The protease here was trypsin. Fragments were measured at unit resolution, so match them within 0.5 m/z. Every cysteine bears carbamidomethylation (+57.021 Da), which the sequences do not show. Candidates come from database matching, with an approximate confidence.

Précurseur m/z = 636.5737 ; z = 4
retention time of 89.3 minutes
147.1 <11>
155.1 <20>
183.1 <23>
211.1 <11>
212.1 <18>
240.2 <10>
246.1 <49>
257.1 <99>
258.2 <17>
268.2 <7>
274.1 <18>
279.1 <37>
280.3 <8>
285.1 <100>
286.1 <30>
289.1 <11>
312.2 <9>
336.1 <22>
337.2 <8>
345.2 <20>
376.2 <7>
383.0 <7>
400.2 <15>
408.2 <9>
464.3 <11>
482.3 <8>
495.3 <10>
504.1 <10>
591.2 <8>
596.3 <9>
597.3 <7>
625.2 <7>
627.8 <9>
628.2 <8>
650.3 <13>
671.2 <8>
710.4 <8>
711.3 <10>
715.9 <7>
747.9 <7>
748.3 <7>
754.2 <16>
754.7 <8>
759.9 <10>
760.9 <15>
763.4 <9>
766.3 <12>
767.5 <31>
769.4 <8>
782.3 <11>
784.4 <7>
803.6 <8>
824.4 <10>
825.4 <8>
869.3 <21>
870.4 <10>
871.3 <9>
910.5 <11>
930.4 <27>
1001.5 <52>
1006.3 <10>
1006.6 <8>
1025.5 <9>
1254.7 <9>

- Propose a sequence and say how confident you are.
  1) HFPLTSTLKGDLNIHSASCKGPY | confident

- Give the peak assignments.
  a2 257.1, y2 279.1, b2 285.1, y3 336.1, b11+++ 400.2, y4 464.3, b4 495.3, b5 596.3, y18+++ 650.3, y6 711.3, y14++ 759.9, b14-NH3++ or b14-H2O++ 760.9, b7-H2O 766.3, b14++ 769.4, y7 782.3, b7 784.4, y8 869.3, y8 isotope 870.4, y9 1006.3, b9 or y19++ 1025.5

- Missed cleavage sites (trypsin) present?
  Count: 2. Location: after K9 and K20.

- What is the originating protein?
  Chitinase-like protein 3 (Chil3, O35744), residues 376 to 398.

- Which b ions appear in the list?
  b2, b4, b5, b7, b11 and b14.

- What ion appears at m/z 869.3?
  For m/z 869.3, the assignment is y8: the last 8 residues (SASCKGPY), charge 1+.